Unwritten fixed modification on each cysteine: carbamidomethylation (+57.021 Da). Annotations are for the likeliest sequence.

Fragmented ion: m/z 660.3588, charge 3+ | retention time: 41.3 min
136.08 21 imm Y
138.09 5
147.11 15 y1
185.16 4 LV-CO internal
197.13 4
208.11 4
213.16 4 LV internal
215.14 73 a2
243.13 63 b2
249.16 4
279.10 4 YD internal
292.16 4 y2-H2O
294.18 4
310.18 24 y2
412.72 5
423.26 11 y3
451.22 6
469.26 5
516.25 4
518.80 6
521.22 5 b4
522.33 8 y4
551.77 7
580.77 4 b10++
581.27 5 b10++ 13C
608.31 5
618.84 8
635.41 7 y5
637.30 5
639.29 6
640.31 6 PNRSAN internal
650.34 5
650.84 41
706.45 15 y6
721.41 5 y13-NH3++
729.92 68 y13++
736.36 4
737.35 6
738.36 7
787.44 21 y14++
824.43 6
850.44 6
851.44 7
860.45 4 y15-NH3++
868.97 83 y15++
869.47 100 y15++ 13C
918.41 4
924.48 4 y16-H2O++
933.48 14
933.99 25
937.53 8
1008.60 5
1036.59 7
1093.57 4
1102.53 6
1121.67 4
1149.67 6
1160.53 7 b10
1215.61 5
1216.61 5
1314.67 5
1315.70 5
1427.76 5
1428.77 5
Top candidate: LEYDPNRSANIALVLYK
Confidence: 0.99
Modifications: none; Formula: C90H143N23O27; Monoisotopic mass: 1978.0524 Da; Explained intensity: 68%; Bonds covered: 10 of 16; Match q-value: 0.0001; Stretches of unproven order: L1-E2, P5-N10

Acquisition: Experimental condition: method: data-dependent acquisition. Proteins were digested with trypsin. Ion dissociation was performed by HCD.